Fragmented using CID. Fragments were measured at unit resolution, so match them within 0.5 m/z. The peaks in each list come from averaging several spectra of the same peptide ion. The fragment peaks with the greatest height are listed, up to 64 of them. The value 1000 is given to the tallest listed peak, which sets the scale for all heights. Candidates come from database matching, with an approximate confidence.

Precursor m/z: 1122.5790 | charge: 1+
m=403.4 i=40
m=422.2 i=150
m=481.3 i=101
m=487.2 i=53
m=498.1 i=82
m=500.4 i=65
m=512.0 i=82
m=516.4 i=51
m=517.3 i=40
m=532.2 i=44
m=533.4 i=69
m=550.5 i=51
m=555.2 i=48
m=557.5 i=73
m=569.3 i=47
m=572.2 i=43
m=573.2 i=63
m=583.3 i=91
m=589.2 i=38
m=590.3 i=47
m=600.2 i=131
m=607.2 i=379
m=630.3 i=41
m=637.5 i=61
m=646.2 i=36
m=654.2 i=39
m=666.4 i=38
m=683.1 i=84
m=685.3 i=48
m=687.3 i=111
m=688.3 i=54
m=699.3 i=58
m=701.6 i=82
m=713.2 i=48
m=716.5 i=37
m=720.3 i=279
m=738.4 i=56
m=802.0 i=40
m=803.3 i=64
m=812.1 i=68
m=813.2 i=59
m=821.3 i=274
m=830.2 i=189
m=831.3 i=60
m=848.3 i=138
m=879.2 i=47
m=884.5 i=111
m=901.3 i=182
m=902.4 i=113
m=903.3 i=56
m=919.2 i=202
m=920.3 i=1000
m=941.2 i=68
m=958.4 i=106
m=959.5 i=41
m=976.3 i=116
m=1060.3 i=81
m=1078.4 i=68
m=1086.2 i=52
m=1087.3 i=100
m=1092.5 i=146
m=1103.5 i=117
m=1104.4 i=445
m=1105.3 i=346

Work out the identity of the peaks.
422.2 is y4, 607.2 is y6 +GQ, 720.3 is y7 +L, 821.3 is y8 +T, 920.3 is y9 +V, 848.3 is b8, 919.2 is b9 +A, 976.3 is b10 +G, 498.1 is b5-18, 683.1 is b7-18, 830.2 is b8-18, 901.3 is b9-18, 958.4 is b10-18, 1104.4 is prec-18, 831.3 is b8-18 13C, 959.5 is b10-18 13C

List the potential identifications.
SDVTLGQFAGK
P(correct): 0.99
Competing matches: -

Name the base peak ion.
m/z 920.3 is assigned as y9, that is, the last 9 residues (VTLGQFAGK), charge 1+.

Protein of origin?
Thiol peroxidase (tpx, P0A862), residues 36 to 46.